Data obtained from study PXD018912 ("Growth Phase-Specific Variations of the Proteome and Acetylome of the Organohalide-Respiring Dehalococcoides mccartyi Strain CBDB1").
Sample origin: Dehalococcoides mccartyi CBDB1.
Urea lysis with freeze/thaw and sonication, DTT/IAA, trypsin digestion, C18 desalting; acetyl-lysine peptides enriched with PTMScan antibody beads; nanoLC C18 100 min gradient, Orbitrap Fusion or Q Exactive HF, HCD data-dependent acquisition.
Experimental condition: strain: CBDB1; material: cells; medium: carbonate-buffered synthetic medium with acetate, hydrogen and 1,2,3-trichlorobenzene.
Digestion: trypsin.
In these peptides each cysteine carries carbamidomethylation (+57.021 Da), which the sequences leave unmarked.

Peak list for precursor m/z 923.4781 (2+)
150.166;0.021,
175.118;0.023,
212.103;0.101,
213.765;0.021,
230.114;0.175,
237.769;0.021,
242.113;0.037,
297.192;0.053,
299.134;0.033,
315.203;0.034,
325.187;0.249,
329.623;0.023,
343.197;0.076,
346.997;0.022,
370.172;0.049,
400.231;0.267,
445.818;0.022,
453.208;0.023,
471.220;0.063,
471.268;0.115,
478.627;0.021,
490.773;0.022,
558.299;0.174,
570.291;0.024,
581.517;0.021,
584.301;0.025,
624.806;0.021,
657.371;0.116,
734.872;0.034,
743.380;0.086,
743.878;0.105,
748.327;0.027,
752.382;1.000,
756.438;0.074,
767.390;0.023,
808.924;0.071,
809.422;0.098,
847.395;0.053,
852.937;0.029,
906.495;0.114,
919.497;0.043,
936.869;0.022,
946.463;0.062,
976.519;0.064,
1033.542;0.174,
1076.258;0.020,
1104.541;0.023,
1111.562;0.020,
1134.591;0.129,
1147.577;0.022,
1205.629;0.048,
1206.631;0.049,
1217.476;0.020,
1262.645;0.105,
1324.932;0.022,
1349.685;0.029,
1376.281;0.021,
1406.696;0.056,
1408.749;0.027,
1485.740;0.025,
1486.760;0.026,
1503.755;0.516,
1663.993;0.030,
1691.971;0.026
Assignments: 175.118 is y1, 400.231 is y4, 471.268 is y5, 558.299 is y6, 657.371 is y7, 756.438 is y8, 919.497 is y9, 976.519 is y10, 1033.542 is y11, 1134.591 is y12, 1205.629 is y13, 1262.645 is y14, 1349.685 is y15, 1406.696 is y16, 1503.755 is y17, 752.382 is y17++, 808.924 is y18++, 230.114 is b2, 343.197 is b3, 584.301 is b6, 1485.740 is y17-H2O, 743.380 is y17-H2O++, 212.103 is b2-H2O, 325.187 is b3-H2O, 315.203 is a3, 242.113 is internal PGS, 299.134 is internal PGSG, 370.172 is internal PGSGA, 471.220 is internal PGSGAT, 743.878 is y17-H2O++ iso1, 809.422 is y18++ iso1, 1206.631 is y13 iso1
Top candidate: [+43.0058]-VSLPGSGATGGYVVSAPGAR
ID confidence: 80%
Observed mass: 1844.942 Da